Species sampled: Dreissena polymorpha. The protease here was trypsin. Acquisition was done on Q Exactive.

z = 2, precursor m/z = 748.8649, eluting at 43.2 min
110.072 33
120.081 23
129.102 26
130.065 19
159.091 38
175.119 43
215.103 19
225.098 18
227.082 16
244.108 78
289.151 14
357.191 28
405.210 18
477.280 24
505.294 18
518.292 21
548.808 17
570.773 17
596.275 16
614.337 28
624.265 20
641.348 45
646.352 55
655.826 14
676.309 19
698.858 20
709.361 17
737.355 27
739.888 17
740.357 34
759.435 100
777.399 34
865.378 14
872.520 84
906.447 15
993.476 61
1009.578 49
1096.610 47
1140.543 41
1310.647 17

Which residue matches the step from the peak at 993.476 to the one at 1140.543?
The spacing comes out at 147.067. That corresponds to phenylalanine (F), residue mass 147.068.

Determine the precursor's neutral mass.
Applying (m/z − 1.00728) × 2 yields 1495.715 Da.

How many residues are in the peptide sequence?
Its length is 12 residues.

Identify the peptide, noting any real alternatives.
WGLFSEYHSSRK
Certainty: 99%

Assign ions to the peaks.
immonium H 110.07
immonium F 120.08
y1-H2O+ 129.10
immonium W 159.09
HS internal 225.10
b2+ 244.11
b3+ 357.19
y4+ 477.28
y9++ 570.77
y5+ 614.34
y11++ 655.83
precursor-NH3++ 740.36
y6+ 777.40
y7+ 906.45
y8+ 993.48
y9+ 1140.54
y11+ 1310.65
Looks chimeric with: VDGQSHLIQLTER, 2+, precursor 748.40. Ions: y1+ 175.12, b2+ 215.10, y3+ 405.21, y4+ 518.29, y5+ 646.35, b7+ 737.36, y6+ 759.44, y7+ 872.52, y8+ 1009.58, y9+ 1096.61